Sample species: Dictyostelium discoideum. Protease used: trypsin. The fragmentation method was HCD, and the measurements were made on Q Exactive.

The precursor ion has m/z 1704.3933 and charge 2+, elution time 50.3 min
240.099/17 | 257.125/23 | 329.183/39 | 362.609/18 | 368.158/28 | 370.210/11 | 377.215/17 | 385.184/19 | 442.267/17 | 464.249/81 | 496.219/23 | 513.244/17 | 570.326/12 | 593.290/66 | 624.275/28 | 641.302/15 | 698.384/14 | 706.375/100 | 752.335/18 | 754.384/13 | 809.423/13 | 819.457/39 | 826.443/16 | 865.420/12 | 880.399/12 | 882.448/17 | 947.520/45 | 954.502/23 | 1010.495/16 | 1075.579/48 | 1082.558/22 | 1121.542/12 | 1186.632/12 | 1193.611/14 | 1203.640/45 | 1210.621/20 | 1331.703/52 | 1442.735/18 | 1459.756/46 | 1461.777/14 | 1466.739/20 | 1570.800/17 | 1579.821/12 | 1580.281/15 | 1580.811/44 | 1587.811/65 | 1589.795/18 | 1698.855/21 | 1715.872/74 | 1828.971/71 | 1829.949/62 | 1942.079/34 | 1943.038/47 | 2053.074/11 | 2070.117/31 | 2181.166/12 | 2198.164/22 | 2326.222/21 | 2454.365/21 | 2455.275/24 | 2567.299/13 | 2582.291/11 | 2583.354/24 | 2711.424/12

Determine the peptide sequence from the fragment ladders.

The precursor is at m/z 1704.3933, its charge is 2+, and its neutral mass is 3406.772 Da.

y series, C-terminal residue first, counted from water plus a proton (19.018):
y? 377.215: +358.197 = an unresolved gap
y? 464.249: +87.034 = S
y? 593.290: +129.041 = E
y? 706.375: +113.085 = L/I
y? 819.457: +113.082 = L/I
y? 947.520: +128.063 = Q
y? 1075.579: +128.059 = Q
y? 1203.640: +128.061 = Q
y? 1331.703: +128.063 = Q
y? 1459.756: +128.053 = Q
y? 1587.811: +128.055 = Q
y? 1715.872: +128.061 = Q
y? 1828.971: +113.099 = L/I
y? 2070.117: +241.146 = a gap that could be L/I + Q
y? 2198.164: +128.047 = Q
y? 2326.222: +128.058 = Q
Last y ion to MH+: 1081.56 = an unresolved gap

From a start of one proton (1.007), the b ions read from the N-terminal end:
b? 329.183: +328.176 = an unresolved gap
b? 442.267: +113.084 = L/I
b? 570.326: +128.059 = Q
b? 698.384: +128.058 = Q
b? 826.443: +128.059 = Q
b? 954.502: +128.059 = Q
b? 1082.558: +128.056 = Q
b? 1210.621: +128.063 = Q
b? 1466.739: +256.118 = a gap consistent with Q + Q
b? 1579.821: +113.082 = L/I

Joining the ladders at b 1466.739 and y 2070.117: 128.07 = Q

That gives [gap 328.176]LQQQQQQQQLLQQQQQQQLLES[gap 358.197]; these steps do not settle the rest. Any L could be I.

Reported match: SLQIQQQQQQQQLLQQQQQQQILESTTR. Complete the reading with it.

328.176 Da is SLQ, whose residues add up to 328.175.
358.197 Da is TTR, whose residues add up to 358.196.
Calculated mass 3406.755 Da; observed 3406.772 Da.

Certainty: confident, 99%
Ion assignments:
257.125,int. QQ
329.183,b(3)
370.210,int. QIQ
377.215,y(3)
385.184,int. QQQ
442.267,b(4)
464.249,y(4)
513.244,int. QQQQ
570.326,b(5)
593.290,y(5)
698.384,b(6)
706.375,y(6)
809.423,b(7)-NH3
819.457,y(7)
826.443,b(7)
947.520,y(8)
954.502,b(8)
1075.579,y(9)
1082.558,b(9)
1203.640,y(10)
1210.621,b(10)
1331.703,y(11)
1442.735,y(12)-NH3
1459.756,y(12)
1466.739,b(12)
1570.800,y(13)-NH3
1579.821,b(13)
1587.811,y(13)
1698.855,y(14)-NH3
1715.872,y(14)
1828.971,y(15)
2053.074,y(17)-NH3
2070.117,y(17)
2198.164,y(18)
2326.222,y(19)